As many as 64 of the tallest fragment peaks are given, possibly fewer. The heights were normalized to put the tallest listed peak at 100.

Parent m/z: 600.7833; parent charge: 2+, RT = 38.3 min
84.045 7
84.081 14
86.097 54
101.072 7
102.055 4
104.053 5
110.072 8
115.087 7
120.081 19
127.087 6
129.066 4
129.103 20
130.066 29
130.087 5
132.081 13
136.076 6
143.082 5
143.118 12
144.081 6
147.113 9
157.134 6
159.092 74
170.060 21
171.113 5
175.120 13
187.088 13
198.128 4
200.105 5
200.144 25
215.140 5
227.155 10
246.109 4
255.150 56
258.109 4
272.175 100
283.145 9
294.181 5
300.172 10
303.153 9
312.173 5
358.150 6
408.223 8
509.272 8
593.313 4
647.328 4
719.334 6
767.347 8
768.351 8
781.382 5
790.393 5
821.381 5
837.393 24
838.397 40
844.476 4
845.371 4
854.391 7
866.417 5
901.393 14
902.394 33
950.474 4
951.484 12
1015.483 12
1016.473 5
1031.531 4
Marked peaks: {"147.11": "y1 +K", "294.18": "y2 +F", "408.22": "y3 +N", "509.27": "y4 +T", "901.39": "y8", "300.17": "b2 +WL", "129.10": "y1-18", "130.09": "y1-17", "837.39": "y8-64", "950.47": "y9-64", "272.18": "a2", "84.08": "immonium K-17", "86.10": "immonium L/I", "104.05": "immonium M", "120.08": "immonium F", "159.09": "immonium W"}
Suggested sequence: WLGGMM[+15.9949]TNFK (0.50); WLGGM[+15.9949]MTNFK (0.45)
The doubt is over which residue is modified.
Neutral mass: 1199.552 Da

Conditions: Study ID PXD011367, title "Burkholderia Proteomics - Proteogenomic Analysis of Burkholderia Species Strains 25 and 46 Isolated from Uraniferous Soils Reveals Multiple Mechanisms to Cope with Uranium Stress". The sample was obtained from Burkholderia sp. H5.7(2011). Sample conditions: strain: SRS-46; genome: SAMN08567954; material: cells; treatment: untreated (no uranium); dose: 0 µM uranium; time: 1 day; medium: 4 M medium with 0.04% yeast extract. Enzymatic digestion was performed using trypsin. Acquired on Q Exactive.